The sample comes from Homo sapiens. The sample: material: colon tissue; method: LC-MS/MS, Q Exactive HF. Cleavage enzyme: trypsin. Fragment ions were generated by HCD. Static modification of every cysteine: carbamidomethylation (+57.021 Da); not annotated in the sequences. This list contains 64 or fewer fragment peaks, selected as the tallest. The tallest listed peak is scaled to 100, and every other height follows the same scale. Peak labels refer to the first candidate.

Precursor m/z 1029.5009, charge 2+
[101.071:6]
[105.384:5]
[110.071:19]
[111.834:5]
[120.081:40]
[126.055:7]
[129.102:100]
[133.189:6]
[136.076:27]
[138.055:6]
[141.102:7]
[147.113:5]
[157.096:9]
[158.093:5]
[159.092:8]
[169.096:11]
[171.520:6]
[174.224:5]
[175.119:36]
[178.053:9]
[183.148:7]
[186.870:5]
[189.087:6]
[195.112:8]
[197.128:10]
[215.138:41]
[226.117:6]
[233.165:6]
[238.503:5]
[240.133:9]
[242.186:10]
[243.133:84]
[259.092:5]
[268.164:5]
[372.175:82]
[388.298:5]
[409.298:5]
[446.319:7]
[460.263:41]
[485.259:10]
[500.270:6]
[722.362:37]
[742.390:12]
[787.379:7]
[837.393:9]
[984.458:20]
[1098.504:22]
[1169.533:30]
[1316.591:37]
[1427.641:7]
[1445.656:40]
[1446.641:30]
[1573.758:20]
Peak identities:
175.119  y1 +R
460.263  y3 +VW
722.362  y5 +FD
837.393  y6 +D
984.458  y7 +F
1098.504  y8 +N
1169.533  y9 +A
1316.591  y10 +F
1445.656  y11 +E
1573.758  y12 +K
787.379  y12++
243.133  b2 +LE
372.175  b3 +E
485.259  b4 +L
742.390  b6 +KE
158.093  y1-NH3
1427.641  y11-H2O
215.138  a2
242.186  int(LK)
259.092  int(EE)
500.270  int(EELK)
120.081  imm(F)
159.092  imm(W)
Shortlist: {"LEELKEFANFDFDVWR": 0.99}
Modifications: none
Error: -1.1 ppm
Bonds covered: 12 of 15
Taxon: Homo sapiens